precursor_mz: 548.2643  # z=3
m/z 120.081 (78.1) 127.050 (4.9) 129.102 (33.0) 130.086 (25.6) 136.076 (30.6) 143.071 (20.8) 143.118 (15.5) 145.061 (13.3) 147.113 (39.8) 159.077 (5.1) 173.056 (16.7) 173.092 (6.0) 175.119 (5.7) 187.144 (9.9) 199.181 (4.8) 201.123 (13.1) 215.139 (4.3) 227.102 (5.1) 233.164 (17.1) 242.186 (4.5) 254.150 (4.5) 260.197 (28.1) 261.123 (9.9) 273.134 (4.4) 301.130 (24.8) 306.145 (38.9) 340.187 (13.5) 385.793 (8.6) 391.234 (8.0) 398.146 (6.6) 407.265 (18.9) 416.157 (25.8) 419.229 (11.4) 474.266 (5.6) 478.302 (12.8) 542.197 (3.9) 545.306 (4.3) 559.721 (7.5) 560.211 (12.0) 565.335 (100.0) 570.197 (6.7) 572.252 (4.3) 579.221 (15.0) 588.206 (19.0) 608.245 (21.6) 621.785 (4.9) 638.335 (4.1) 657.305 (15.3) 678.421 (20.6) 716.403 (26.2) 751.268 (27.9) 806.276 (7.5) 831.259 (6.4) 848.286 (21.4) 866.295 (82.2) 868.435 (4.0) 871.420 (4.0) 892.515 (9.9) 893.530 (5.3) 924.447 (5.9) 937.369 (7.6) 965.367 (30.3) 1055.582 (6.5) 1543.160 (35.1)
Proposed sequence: DGDYHYDVISAFIK (0.99)
PTMs: none | Elemental formula: C76H107N17O24 | Mass error: +2.2 ppm | Intensity explained: 72% | Bonds covered: 10 of 13 | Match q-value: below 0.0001 | Precursor neutral mass: 1641.771 Da
Ions assigned: 147.113 [y1], 260.197 [y2], 407.265 [y3], 478.302 [y4], 565.335 [y5], 678.421 [y6], 892.515 [y8], 1055.582 [y9], 173.056 [b2], 588.206 [b5], 751.268 [b6], 866.295 [b7], 965.367 [b8], 129.102 [y1-H2O], 130.086 [y1-NH3], 242.186 [y2-H2O], 570.197 [b5-H2O], 848.286 [b7-H2O], 145.061 [a2], 560.211 [a5], 937.369 [a8], 159.077 [int SA], 201.123 [int IS], 273.134 [int YH-CO], 301.130 [int YH], 306.145 [int SAF], 416.157 [int DYH], 419.229 [int ISAF], 579.221 [int DYHY], 120.081 [imm. F], 136.076 [imm. Y]

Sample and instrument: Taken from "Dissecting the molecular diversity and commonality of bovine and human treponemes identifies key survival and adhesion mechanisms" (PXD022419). Conditions of this sample: organism: Treponema phagedenis; material: cell pellet. Digestion enzyme: trypsin. Recorded on Q Exactive.